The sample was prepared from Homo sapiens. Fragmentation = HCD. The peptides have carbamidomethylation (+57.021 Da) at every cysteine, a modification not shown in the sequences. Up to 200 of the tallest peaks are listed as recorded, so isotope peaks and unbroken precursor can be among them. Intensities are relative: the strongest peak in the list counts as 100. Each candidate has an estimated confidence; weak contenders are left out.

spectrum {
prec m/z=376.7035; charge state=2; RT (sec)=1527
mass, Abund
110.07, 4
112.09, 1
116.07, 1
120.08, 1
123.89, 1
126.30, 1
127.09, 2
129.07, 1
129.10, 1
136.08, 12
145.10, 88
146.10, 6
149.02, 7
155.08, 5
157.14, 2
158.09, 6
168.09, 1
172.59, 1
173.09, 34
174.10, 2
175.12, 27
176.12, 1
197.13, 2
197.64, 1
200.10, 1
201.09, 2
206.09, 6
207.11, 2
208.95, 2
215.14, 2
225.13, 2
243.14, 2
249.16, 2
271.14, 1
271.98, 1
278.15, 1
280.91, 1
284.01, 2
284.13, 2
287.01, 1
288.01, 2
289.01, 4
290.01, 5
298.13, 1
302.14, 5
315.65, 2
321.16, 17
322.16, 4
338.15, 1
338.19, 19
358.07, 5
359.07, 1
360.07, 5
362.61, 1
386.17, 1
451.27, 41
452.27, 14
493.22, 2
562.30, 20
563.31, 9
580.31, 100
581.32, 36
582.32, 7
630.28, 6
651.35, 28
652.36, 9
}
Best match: TAEIYR
P(correct): 0.99
Mods: none
Molecular formula: C33H53N9O11
Mass error: +8.0 ppm
Bond coverage: 5 of 5
Observed mass: 751.392 Da
Peaks accounted for:
- 175.12: y1
- 338.19: y2
- 451.27: y3
- 580.31: y4
- 651.35: y5
- 173.09: b2
- 302.14: b3
- 158.09: y1-NH3
- 321.16: y2-NH3
- 562.30: y4-H2O
- 155.08: b2-H2O
- 284.13: b3-H2O
- 145.10: a2
- 201.09: internal AE
- 215.14: internal EI-CO
- 225.13: internal EI-H2O
- 243.14: internal EI
- 112.09: imm. R-NH3
- 136.08: imm. Y
- 146.10: a2 isotope
- 174.10: b2 isotope
- 176.12: y1 isotope
- 322.16: y2-NH3 isotope
- 452.27: y3 isotope
- 563.31: y4-H2O isotope
- 581.32: y4 isotope
- 582.32: y4 2nd isotope
- 652.36: y5 isotope